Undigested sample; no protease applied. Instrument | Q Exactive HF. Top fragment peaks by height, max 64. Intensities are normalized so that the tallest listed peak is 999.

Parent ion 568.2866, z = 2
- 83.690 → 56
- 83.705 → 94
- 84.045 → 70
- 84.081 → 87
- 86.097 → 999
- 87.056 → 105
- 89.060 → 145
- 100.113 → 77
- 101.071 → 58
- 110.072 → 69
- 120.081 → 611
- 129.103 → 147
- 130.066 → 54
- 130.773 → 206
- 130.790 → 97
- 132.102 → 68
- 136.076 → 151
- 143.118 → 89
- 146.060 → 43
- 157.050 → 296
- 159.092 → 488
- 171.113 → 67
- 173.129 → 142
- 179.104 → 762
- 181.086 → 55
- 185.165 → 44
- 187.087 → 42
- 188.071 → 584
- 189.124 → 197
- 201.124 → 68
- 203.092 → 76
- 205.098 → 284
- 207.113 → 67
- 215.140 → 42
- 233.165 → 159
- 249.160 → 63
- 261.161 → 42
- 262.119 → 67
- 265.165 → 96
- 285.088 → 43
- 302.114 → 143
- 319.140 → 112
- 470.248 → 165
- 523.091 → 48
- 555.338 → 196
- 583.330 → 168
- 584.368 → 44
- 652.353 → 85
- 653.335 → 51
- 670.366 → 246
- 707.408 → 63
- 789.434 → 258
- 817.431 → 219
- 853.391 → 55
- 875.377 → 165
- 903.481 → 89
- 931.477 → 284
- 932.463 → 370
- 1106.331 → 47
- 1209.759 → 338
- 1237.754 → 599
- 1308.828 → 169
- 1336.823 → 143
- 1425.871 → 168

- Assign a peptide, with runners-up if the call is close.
  RANQISFNW
Conf.: 0.99

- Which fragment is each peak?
  205.098 -> y1, 319.140 -> y2, 470.248 -> b4, 583.330 -> b5, 670.366 -> b6, 817.431 -> b7, 931.477 -> b8, 187.087 -> y1-H2O, 302.114 -> y2-NH3, 652.353 -> b6-H2O, 653.335 -> b6-NH3, 555.338 -> a5, 789.434 -> a7, 903.481 -> a8, 84.045 -> immonium Q-NH3, 86.097 -> immonium L/I, 87.056 -> immonium N, 101.071 -> immonium Q, 120.081 -> immonium F, 159.092 -> immonium W